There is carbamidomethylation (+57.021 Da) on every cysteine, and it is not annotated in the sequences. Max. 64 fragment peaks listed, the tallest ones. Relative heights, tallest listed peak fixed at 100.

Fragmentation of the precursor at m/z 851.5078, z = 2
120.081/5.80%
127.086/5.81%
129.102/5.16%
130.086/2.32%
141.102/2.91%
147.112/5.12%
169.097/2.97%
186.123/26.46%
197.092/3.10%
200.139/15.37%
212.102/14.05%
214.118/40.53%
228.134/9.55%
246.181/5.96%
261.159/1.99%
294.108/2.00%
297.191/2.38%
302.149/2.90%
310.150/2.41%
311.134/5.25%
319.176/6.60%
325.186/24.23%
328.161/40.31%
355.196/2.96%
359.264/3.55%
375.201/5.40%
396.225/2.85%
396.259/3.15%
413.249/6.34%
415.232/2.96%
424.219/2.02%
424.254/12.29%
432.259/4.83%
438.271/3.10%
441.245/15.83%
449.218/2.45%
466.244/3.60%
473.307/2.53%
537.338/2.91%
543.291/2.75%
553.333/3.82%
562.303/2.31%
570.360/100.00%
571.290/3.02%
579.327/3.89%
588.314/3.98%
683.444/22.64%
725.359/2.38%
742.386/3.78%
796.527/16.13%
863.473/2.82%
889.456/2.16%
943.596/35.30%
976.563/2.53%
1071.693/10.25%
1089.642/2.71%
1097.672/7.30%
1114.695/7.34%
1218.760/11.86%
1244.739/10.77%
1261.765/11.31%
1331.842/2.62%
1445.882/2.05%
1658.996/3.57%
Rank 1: NVNIFK[Carbamyl]FIIPNIVK
Confidence: 90%
Elemental formula: C82H132N20O19 | Explained intensity: 86% | Species: Mus musculus | Measured neutral mass: 1701.001 Da | Order not shown by the fragments: N1-V2
Matched peaks: 147.112: y1 +K | 246.181: y2 +V | 359.264: y3 +I | 473.307: y4 +N | 570.360: y5 +P | 683.444: y6 +I | 796.527: y7 +I | 943.596: y8 +F | 1114.695: y9 +K[Carbamyl] | 1261.765: y10 +F | 214.118: b2 +NV | 328.161: b3 +N | 441.245: b4 +I | 588.314: b5 +F | 129.102: y1-18 | 130.086: y1-17 | 553.333: y5-17 | 1097.672: y9-17 | 1244.739: y10-17 | 197.092: b2-17 | 310.150: b3-18 | 311.134: b3-17 | 424.219: b4-17 | 571.290: b5-17 | 742.386: b6-17 | 889.456: b7-17 | 186.123: a2 | 413.249: a4 | 200.139: internal NI-28 | 212.102: internal PN | 228.134: internal NI | 261.159: internal IF | 319.176: internal FK[Carbamyl] | 325.186: internal IPN | 375.201: internal NIF | 424.254: internal PNIV | 432.259: internal IFK[Carbamyl] | 438.271: internal IIPN | 466.244: internal FK[Carbamyl]F | 579.327: internal IFK[Carbamyl]F | 120.081: immonium F

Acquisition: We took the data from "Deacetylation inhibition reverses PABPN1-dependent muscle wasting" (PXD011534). Source organism: Mus musculus. The sample: genotype: PABPN1 knockdown (shRNA); extract: acetyl-lysine peptide enrichment. Protease: trypsin. The data come from Q Exactive.